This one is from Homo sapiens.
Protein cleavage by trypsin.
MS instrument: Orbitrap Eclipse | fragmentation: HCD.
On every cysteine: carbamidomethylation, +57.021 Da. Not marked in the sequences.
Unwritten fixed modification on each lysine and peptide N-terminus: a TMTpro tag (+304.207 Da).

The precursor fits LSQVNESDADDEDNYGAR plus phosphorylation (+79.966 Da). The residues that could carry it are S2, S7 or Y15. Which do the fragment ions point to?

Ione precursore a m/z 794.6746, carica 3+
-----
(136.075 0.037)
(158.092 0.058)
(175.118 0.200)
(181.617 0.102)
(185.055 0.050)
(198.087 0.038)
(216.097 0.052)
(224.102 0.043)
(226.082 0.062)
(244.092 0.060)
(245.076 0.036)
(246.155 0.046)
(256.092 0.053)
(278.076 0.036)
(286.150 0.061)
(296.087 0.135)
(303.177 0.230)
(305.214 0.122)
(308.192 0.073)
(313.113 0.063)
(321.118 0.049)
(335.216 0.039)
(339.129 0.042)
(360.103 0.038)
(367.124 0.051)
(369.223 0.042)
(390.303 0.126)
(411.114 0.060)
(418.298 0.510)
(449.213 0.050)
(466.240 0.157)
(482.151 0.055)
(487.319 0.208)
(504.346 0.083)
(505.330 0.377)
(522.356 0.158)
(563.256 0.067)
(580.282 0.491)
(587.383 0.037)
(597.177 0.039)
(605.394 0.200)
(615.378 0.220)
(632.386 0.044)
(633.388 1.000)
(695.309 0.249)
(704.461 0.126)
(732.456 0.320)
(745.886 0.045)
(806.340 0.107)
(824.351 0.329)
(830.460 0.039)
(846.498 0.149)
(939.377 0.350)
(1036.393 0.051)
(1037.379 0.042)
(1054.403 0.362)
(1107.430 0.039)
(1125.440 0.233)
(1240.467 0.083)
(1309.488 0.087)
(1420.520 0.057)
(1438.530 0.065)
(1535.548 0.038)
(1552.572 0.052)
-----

Checked against b2 at 505.330, b3 at 633.388 and b4 at 732.456: S7 fits, no fit for S2. Compatible with y5 at 580.282, y8 at 939.377 and y9 at 1054.403: S7. Not compatible: Y15. Site = S7; peptide = LSQVNES[Phospho]DADDEDNYGAR.

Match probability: 99%
Interpreted peaks: y1 at 175.12; y2 at 246.16; y3 at 303.18; y4 at 466.24; y5 at 580.28; y6 at 695.31; y7 at 824.35; y8 at 939.38; y9 at 1054.40; y10 at 1125.44; y11 at 1240.47; b1 at 418.30; b2 at 505.33; b3 at 633.39; b4 at 732.46; b5 at 846.50; y1-NH3 at 158.09; y3-NH3 at 286.15; y4-NH3 at 449.21; y5-NH3 at 563.26; y7-H2O at 806.34; y9-H2O at 1036.39; y9-NH3 at 1037.38; y10-H2O at 1107.43; y12-H3PO4 at 1309.49; y13-H3PO4 at 1438.53; y14-H3PO4 at 1552.57; b2-H2O at 487.32; b3-H2O at 615.38; a1 at 390.30; a3 at 605.39; a4 at 704.46; int SQ-H2O at 198.09; int SQ at 216.10; int NE-H2O at 226.08; int NE at 244.09; int DE at 245.08; int DDE at 360.10; Imm-Y at 136.08; cleaved tag at 305.21